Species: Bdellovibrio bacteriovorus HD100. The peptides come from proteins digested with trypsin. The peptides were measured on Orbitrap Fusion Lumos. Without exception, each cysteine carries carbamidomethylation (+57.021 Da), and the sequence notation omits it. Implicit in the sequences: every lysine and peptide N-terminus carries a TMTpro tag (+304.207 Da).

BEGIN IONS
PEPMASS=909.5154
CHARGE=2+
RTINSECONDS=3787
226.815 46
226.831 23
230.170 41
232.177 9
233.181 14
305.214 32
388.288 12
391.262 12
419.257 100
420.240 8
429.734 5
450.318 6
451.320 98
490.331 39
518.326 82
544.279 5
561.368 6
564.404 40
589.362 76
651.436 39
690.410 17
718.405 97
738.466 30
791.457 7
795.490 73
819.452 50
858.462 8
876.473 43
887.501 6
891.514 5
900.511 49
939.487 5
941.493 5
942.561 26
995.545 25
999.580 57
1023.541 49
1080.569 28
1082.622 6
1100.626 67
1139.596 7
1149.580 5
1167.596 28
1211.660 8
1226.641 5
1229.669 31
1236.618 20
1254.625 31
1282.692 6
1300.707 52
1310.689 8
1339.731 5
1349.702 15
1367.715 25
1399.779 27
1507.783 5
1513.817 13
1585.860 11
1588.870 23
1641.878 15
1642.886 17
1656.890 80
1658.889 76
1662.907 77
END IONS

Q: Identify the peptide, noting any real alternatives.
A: NVAETGFGSSLK, 99%

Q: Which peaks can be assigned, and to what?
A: whole tag (305.21), a1 (391.26), b1 (419.26), y1 (451.32), a2 (490.33), b2 (518.33), a3 (561.37), y2 (564.40), b3 (589.36), y3 (651.44), a4 (690.41), b4 (718.41), y4 (738.47), a5 (791.46), y5 (795.49), b5 (819.45), b6-H2O (858.46), b6 (876.47), prec-H2O^2 (900.51), y6 (942.56), a7 (995.55), y7 (999.58), b7 (1023.54), b8 (1080.57), y8-H2O (1082.62), y8 (1100.63), a9 (1139.60), b9-H2O (1149.58), b9 (1167.60), y9-H2O (1211.66), a10 (1226.64), y9 (1229.67), b10-H2O (1236.62), b10 (1254.63), y10-H2O (1282.69), y10 (1300.71), b11-H2O (1349.70), b11 (1367.72), y11 (1399.78)

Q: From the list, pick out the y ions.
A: y1, y2, y3, y4, y5, y6, y7, y8, y9, y10 and y11.

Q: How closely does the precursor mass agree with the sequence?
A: Computed m/z 909.5163, giving -1.0 ppm error.

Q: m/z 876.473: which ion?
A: The annotation at m/z 876.473 is b6, which stands for the first 6 residues (NVAETG), charge 1+.

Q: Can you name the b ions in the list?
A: b1, b2, b3, b4, b5, b6, b7, b8, b9, b10 and b11.